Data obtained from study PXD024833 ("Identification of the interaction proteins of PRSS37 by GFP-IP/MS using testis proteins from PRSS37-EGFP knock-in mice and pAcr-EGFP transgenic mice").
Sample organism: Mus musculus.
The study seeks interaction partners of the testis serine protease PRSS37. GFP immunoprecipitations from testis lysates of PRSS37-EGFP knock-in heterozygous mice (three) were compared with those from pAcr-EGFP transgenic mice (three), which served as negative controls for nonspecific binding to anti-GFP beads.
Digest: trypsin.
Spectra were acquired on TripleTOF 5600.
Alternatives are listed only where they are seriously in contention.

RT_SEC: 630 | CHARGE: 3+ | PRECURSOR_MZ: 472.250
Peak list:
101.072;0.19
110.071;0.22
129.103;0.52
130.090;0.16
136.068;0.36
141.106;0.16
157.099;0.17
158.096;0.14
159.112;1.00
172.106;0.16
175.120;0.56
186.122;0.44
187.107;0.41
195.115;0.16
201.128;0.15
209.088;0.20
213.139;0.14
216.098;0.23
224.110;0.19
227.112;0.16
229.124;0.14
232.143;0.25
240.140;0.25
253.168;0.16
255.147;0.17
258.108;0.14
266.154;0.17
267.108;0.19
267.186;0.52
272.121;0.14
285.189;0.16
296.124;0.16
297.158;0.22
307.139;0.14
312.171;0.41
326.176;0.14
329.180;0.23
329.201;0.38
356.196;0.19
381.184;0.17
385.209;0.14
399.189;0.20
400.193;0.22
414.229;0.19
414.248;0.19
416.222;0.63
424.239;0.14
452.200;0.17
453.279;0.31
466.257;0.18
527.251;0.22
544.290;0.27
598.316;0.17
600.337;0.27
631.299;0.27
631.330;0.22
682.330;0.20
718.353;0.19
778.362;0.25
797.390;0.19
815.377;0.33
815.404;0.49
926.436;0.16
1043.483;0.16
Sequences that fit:
1) SVGKVEPSSQSPGR (high, 99%)
Molecular formula: C58H99N19O22; Calculated monoisotopic mass: 1413.7212 Da; Explained intensity: 37%; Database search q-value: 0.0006; Source protein: ELKS/Rab6-interacting/CAST family member 1 (Erc1, Q99MI1); Species: Mus musculus; Neutral mass: 1413.728 Da
Assigned peaks: a2 at 159.112 | y4 at 416.222 | y1 at 175.120 | y8 at 815.404 | b2 at 187.107 | y3-17 at 312.171 | b5-18 at 453.279 | y5 at 544.290 | b6 at 600.337 | y2 at 232.143 | y5-17 at 527.251 | immonium Q at 101.072 | y7 at 718.353 | y8-18 at 797.390 | y9-18 at 926.436 | y1-17 at 158.096 | internal VEP at 326.176